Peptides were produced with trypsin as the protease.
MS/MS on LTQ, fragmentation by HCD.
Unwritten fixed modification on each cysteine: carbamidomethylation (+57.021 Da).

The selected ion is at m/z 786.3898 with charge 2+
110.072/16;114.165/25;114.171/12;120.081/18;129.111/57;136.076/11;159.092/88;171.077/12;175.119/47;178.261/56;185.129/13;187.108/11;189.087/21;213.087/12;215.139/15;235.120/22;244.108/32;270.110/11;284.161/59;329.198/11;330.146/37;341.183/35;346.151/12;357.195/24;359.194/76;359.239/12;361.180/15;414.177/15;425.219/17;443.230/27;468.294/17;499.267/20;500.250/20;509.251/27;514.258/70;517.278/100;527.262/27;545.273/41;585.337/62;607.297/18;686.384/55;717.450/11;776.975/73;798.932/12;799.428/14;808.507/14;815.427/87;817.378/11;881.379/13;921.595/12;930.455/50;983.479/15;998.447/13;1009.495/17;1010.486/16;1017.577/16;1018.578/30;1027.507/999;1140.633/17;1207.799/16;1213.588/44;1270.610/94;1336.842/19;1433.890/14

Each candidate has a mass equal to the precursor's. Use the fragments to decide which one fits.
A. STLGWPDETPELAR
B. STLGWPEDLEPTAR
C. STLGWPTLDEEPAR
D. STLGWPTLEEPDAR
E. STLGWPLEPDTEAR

A - STLGWPDETPELAR. Matched ions (b and y): 14 for A, 11 for B, 10 for C, 11 for D and 11 for E.

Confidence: 99%
Annotation: immonium W at 159.092, b2-H2O at 171.077, y1 at 175.119, int(LA) at 185.129, b2 at 189.087, int(PD) at 213.087, int(TL) at 215.139, int(GW) at 244.108, b3-H2O at 284.161, b4-H2O at 341.183, int(LGW) at 357.195, b4 at 359.194, y3 at 359.239, y9++ at 514.258, a5 at 517.278, b5-H2O at 527.262, b5 at 545.273, y5 at 585.337, y10++ at 607.297, y6 at 686.384, y7 at 815.427, y8 at 930.455, y9-H2O at 1009.495, y9-NH3 at 1010.486, y9 at 1027.507, y10 at 1213.588, y11 at 1270.610